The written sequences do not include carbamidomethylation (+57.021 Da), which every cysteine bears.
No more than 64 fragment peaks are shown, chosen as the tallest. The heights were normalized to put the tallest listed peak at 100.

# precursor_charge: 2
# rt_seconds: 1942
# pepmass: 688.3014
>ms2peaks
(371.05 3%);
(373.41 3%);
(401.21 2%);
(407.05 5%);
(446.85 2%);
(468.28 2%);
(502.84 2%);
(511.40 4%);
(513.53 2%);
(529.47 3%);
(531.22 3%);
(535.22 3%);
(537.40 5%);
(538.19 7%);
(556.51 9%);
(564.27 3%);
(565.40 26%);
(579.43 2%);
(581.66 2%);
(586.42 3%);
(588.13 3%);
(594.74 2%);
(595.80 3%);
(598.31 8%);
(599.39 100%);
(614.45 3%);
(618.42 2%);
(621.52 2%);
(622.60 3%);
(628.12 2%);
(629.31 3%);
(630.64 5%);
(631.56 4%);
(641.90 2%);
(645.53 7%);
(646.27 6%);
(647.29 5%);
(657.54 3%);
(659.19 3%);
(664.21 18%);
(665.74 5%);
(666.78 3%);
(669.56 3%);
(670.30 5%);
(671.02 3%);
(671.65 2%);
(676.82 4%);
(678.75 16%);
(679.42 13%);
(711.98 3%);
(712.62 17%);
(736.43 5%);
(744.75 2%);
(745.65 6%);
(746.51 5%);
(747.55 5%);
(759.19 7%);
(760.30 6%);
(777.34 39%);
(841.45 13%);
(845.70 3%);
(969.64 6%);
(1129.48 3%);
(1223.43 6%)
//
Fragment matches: 373.41 y3; 599.39 y5; 712.62 y6; 841.45 y7; 969.64 y8; 1129.48 y9; 565.40 y9(2+); 407.05 b3; 535.22 b4; 664.21 b5; 777.34 b6; 1223.43 b10; 556.51 y9-H2O(2+); 646.27 b5-H2O; 679.42 parent-H2O(2+)
Potential peptides:
1. MDCQEIPEGYK(+6) (0.99)
Calculated monoisotopic mass: 1374.5891 Da; Precursor error: -0.6 ppm; Explained intensity: 59%; Observed mass: 1374.588 Da

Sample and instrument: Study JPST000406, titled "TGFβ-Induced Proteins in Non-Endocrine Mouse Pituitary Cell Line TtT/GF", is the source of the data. The sample was obtained from Mus musculus. Experimental condition: strain: TtT/GF; material: cultured cells; silac mix: vehicle (light) and SB431542 TGFβ receptor I inhibitor (heavy); fraction: fraction 4. Protein digestion was performed with trypsin. The measurements were made on LTQ Orbitrap. Fragment masses are of low resolution, good to about 0.5 m/z.